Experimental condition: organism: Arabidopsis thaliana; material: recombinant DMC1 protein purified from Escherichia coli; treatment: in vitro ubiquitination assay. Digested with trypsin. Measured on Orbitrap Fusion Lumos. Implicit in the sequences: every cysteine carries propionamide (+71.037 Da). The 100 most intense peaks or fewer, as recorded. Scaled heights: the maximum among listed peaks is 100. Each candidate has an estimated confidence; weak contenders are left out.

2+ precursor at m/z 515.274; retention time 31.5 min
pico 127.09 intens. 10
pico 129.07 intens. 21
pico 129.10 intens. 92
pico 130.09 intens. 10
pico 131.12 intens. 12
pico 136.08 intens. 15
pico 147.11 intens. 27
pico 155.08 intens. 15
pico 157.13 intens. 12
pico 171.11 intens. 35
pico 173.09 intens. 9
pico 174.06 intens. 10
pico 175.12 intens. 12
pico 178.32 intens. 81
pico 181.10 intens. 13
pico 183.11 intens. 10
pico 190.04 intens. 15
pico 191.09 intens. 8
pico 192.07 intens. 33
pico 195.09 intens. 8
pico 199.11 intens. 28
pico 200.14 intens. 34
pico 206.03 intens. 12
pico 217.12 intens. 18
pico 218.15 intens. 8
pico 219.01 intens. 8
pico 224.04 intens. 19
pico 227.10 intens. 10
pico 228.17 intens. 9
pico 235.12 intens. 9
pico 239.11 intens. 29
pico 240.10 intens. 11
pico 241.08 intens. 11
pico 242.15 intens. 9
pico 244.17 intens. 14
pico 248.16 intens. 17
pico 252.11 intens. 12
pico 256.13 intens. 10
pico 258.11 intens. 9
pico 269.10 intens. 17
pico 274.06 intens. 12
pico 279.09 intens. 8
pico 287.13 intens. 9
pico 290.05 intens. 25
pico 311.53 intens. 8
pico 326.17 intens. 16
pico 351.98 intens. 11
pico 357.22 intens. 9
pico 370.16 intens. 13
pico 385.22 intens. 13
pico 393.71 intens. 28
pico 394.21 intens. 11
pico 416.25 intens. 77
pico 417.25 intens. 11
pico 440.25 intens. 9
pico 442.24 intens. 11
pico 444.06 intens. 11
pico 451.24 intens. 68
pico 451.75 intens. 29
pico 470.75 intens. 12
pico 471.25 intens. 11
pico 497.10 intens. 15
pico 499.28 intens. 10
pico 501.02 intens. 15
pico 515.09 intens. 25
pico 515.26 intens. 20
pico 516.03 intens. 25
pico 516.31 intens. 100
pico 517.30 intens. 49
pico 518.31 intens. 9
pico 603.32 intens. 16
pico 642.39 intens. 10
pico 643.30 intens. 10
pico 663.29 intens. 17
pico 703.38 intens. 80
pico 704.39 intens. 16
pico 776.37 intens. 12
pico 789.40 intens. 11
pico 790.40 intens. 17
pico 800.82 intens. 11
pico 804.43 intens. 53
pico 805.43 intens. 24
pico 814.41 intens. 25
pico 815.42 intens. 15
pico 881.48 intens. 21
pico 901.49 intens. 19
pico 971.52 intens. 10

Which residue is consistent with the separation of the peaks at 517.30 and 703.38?
The observed gap, 186.08, agrees with the residue mass of tryptophan (W), 186.08.

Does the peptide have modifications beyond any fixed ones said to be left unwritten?
The answer is no.

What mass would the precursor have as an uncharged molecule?
Take the m/z, subtract 1.00728, multiply what remains by 2, and you get 1028.533 Da.

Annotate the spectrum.
147.11 = y1 +K, 218.15 = y2 +A, 416.25 = y4 +PT, 517.30 = y5 +T, 703.38 = y6 +W, 804.43 = y7 +T, 901.49 = y8 +P, 451.24 = y8 2+, 129.07 = b2 +AG, 129.10 = y1-H2O, 130.09 = y1-NH3, 200.14 = y2-H2O, 499.28 = y5-H2O, 393.71 = y7-H2O 2+, 442.24 = y8-H2O 2+, 470.75 = y9-H2O 2+, 256.13 = internal-GPT, 394.21 = y7-H2O 2+ iso1, 417.25 = y4 iso1, 451.75 = y8 2+ iso1, 471.25 = y9-H2O 2+ iso1, 518.31 = y5 iso1, 704.39 = y6 iso1, 805.43 = y7 iso1

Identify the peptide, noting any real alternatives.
{"AGPTWTPTAK": "secure"}

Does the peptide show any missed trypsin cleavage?
The peptide contains none.

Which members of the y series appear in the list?
y1, y2, y4, y5, y6, y7 and y8.

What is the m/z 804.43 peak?
m/z: 804.43 | Ion: y7 | Description: the last 7 residues (TWTPTAK), charge 1+

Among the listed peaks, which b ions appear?
b2.